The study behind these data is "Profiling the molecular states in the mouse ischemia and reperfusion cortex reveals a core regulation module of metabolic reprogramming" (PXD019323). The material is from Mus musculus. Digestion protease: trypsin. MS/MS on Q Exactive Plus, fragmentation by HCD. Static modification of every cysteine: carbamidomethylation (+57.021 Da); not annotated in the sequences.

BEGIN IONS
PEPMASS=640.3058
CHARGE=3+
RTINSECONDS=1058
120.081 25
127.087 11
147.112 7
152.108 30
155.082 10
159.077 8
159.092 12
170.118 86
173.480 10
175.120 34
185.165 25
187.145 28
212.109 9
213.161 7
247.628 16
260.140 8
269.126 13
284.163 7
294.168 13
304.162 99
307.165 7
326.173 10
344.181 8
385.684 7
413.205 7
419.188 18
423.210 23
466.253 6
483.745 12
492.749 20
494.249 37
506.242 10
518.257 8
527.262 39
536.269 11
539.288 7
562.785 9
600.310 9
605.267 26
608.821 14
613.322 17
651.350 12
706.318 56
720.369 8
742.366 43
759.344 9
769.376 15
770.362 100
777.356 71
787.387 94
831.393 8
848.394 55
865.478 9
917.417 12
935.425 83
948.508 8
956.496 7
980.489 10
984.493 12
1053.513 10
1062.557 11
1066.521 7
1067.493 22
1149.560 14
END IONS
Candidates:
  RHEAFEK(hib)SAATWDER | 90%
Theoretical neutral mass: 1917.8969 Da
From protein: Spectrin beta chain, non-erythrocytic 1 (Sptbn1, Q62261)
Position in protein: 2058-2072
Taxon: Mus musculus
Peak annotations:
* 770.362 = b6
* 304.162 = y2
* 935.425 = y8
* 777.356 = y6
* 706.318 = y5
* 848.394 = y7
* 742.366 = a6
* 527.262 = b8-H2O 2+
* 494.249 = b4
* 175.120 = y1
* 605.267 = y4
* 120.081 = immonium F
* 423.210 = b3
* 492.749 = b7 2+
* 419.188 = y3
* 247.628 = b4 2+
* 1149.560 = y9
* 294.168 = b2
* 984.493 = b7
* 483.745 = b7-H2O 2+
* 917.417 = y8-H2O
* 159.092 = immonium W
* 536.269 = b8 2+
* 1053.513 = b8-H2O
* 326.173 = int(EK(hib)-H2O)
* 212.109 = b3 2+
* 562.785 = b9-H2O 2+
* 759.344 = y6-H2O
* 344.181 = int(EK(hib))
* 159.077 = int(SA)
* 956.496 = a7
* 385.684 = b6 2+
* 466.253 = a4